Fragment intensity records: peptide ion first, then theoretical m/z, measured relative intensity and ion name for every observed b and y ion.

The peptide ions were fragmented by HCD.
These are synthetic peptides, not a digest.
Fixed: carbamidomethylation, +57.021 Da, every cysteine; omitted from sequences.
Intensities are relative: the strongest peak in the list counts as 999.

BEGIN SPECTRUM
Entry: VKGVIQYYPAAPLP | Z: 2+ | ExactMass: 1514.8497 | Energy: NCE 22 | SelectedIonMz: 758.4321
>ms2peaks
> 116.0706;346 "y1"
> 228.1707;19 "b2"
> 229.1547;28 "y2"
> 326.2074;739 "y3"
> 384.2605;19 "b4"
> 397.2445;111 "y4"
> 476.2686;11 "b8 2+"
> 497.3446;82 "b5"
> 524.7949;7 "b9 2+"
> 560.3135;29 "b10 2+"
> 565.3344;275 "y6"
> 595.8320;234 "b11 2+"
> 625.4032;55 "b6"
> 644.3585;799 "b12 2+"
> 700.9005;696 "b13 2+"
> 728.3978;98 "y7"
> 788.4665;113 "b7"
> 891.4611;28 "y8"
> 951.5298;318 "b8"
> 1019.5197;31 "y9"
> 1048.5826;21 "b9"
> 1119.6198;125 "b10"
> 1132.6038;16 "y10"
> 1190.6569;999 "b11"
> 1288.6936;11 "y12"
> 1400.7937;257 "b13"
END SPECTRUM

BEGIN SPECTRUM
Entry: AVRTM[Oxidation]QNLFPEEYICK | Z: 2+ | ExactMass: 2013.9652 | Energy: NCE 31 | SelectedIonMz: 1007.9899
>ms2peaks
> 147.1128;119 "y1"
> 307.1435;942 "y2"
> 420.2275;253 "y3"
> 428.2616;44 "b4"
> 465.7449;111 "b8 2+"
> 539.2791;54 "b9 2+"
> 583.2908;226 "y4"
> 587.8055;33 "b10 2+"
> 712.3334;133 "y5"
> 716.8481;30 "b12 2+"
> 798.3798;39 "b13 2+"
> 817.3985;73 "b7"
> 930.4825;207 "b8"
> 938.4288;538 "y7"
> 1077.5510;999 "b9"
> 1085.4972;100 "y8"
> 1198.5813;37 "y9"
> 1303.6464;95 "b11"
> 1432.6890;225 "b12"
> 1595.7522;148 "b13"
> 1708.8363;124 "b14"
END SPECTRUM

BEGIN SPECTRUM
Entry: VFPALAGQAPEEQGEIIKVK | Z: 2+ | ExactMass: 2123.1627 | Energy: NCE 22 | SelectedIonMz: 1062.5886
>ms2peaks
> 246.1812;36 "y2"
> 374.2762;92 "y3"
> 415.2340;45 "b4"
> 487.3603;62 "y4"
> 528.3181;141 "b5"
> 599.3552;241 "b6"
> 600.4443;37 "y5"
> 656.3766;83 "b7"
> 763.4147;52 "y14 2+"
> 784.4352;202 "b8"
> 786.5084;26 "y7"
> 798.9332;55 "y15 2+"
> 855.4723;522 "b9"
> 855.4753;522 "y16 2+"
> 914.5670;32 "y8"
> 939.5202;999 "y18 2+"
> 989.5358;206 "b19 2+"
> 1013.0544;50 "y19 2+"
> 1043.6095;37 "y9"
> 1081.5676;27 "b11"
> 1210.6102;36 "b12"
> 1269.7048;485 "y11"
> 1338.6688;33 "b13"
> 1340.7421;240 "y12"
> 1468.8005;50 "y13"
> 1525.8220;215 "y14"
> 1596.8591;98 "y15"
> 1637.8170;33 "b16"
> 1709.9432;30 "y16"
> 1750.9010;45 "b17"
END SPECTRUM